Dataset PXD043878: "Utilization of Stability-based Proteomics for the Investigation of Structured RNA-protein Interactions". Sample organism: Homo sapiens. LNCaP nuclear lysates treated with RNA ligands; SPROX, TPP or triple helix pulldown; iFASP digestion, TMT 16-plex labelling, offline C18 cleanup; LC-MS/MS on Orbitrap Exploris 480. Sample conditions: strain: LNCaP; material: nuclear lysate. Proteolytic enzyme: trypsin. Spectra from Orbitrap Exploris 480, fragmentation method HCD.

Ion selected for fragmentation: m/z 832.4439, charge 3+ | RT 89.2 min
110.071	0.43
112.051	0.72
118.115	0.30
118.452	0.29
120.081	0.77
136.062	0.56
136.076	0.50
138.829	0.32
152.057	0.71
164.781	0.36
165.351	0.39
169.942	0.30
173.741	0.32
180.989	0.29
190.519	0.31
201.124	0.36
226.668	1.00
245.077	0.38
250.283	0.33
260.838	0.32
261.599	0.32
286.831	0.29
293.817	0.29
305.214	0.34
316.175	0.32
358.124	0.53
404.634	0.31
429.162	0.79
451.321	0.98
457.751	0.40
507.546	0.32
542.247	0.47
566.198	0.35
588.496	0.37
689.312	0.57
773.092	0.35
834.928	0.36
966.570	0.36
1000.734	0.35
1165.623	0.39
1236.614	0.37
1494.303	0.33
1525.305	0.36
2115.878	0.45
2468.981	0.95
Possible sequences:
1) (ac)-ADEALFLLLHNEMVSGVYK(tmtpro) - 90%
Calculated mass: 2494.3102 Da; Error: -0.1 ppm; Share of listed intensity explained: 29%; Cleavages seen: 6 of 18; Order taken from the database: A1-E3, L7-H10, N11-Y18
Ions assigned: imm. H = 110.071, imm. F = 120.081, imm. Y = 136.076, cleaved tag = 305.214, b3 = 358.124, b4 = 429.162, y1 = 451.321, b5 = 542.247, b6 = 689.312, b10 = 1165.623